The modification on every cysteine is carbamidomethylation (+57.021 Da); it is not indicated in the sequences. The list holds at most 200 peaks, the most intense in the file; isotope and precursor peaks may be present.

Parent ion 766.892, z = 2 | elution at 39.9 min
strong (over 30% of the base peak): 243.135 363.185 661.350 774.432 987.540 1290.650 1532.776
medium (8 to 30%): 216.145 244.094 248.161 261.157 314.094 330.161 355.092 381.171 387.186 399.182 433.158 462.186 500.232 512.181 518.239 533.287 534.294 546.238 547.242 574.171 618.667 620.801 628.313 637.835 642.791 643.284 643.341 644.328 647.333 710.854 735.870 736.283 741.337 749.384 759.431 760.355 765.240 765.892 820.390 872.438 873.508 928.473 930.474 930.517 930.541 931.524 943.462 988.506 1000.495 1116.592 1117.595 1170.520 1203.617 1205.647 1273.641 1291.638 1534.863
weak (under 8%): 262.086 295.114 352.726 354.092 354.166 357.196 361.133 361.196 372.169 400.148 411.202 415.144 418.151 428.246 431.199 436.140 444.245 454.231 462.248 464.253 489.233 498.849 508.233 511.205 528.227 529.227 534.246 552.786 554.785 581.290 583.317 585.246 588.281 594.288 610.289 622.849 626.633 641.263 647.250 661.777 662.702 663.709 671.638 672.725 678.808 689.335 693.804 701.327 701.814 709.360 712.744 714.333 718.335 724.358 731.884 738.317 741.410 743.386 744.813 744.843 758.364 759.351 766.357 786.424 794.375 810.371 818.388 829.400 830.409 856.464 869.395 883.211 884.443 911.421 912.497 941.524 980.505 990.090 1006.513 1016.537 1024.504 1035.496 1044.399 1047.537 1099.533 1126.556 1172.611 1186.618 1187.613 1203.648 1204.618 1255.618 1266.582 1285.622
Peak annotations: 248.161 y2, 363.185 y3, 462.248 y4, 533.287 y5, 661.350 y6, 774.432 y7, 873.508 y8, 930.517 y9, 987.540 y10, 1116.592 y11, 1203.617 y12, 1290.650 y13, 243.135 b2, 330.161 b3, 546.238 b5, 759.351 b8, 872.438 b9, 1000.495 b10, 1285.622 b13, 444.245 y4-H2O, 643.341 y6-H2O, 644.328 y6-NH3, 856.464 y8-NH3, 428.246 y8-H2O++, 912.497 y9-H2O, 1273.641 y13-NH3, 399.182 b4-H2O, 528.227 b5-H2O, 585.246 b6-H2O, 741.337 b8-H2O, 758.364 prec-NH3++, 1532.776 prec, 244.094 internal EGG, 361.133 internal SSEG, 387.186 internal AVDT, 433.158 internal ESSE, 931.524 y9 M+1, 1117.595 y11 M+1, 1204.618 y12 M+1
Putative peptide: LESSEGGVIQAVDTK
Probability: 99%
Molecular formula: C64H109N17O26; Monoisotopic mass: 1531.7730 Da; Share of listed intensity explained: 47%; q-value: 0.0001; Species: Bos taurus; Observed mass: 1531.769 Da; Residues whose order the peaks leave open: L1-E2, T14-K15

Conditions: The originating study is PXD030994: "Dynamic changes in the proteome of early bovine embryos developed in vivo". The sample was prepared from Bos taurus. Sample conditions: strain: Holstein (donor dams); material: pooled embryos; setting: developed in vivo; time: blastocyst. The proteins underwent trypsin digestion. Run on timsTOF Pro.